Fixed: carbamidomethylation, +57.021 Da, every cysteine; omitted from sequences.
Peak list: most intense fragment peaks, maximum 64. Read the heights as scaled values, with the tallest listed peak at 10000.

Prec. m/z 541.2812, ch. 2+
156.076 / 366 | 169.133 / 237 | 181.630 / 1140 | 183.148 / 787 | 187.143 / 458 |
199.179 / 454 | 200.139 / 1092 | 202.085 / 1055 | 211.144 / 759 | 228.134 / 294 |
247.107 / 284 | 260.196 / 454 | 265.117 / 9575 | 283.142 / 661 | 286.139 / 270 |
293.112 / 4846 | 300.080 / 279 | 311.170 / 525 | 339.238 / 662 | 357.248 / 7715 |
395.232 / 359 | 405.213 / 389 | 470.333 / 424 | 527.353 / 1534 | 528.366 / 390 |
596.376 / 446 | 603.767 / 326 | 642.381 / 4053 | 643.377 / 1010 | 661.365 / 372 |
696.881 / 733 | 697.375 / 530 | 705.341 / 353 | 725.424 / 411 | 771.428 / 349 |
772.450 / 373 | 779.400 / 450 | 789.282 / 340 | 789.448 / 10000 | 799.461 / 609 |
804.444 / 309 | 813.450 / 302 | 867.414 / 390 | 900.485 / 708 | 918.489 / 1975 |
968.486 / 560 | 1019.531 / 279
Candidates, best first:
* YEFN[Deamidated]GIPLK | very high
Molecular formula: C52H76N10O15
Calculated monoisotopic mass: 1080.5492 Da
Error: -1.2 ppm
Share of listed intensity explained: 74%
Bond coverage: 7 of 8
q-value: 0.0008
Source protein: Nucleoporin POM152 (POM152, P39685)
Position in protein: 1178-1186
Fragment assignments: 183.148: int(IP-CO), 211.144: int(IP), 260.196: y2, 265.117: a2, 286.139: int(N[Deamidated]GI), 293.112: b2, 339.238: y3-H2O, 357.248: y3, 395.232: y7^2+, 470.333: y4, 527.353: y5, 642.381: y6, 789.448: y7, 900.485: y8-H2O, 918.489: y8

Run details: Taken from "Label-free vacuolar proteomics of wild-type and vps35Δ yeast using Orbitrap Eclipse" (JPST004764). Organism of origin: Saccharomyces cerevisiae. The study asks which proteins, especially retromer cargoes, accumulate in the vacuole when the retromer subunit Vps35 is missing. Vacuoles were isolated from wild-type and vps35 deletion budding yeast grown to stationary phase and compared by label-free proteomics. Recorded for this sample: strain: BY4741; material: isolated vacuoles; genotype: vps35 deletion; time: stationary phase. Enzymatic digestion was performed using trypsin. Data were collected with HCD fragmentation on Orbitrap Eclipse.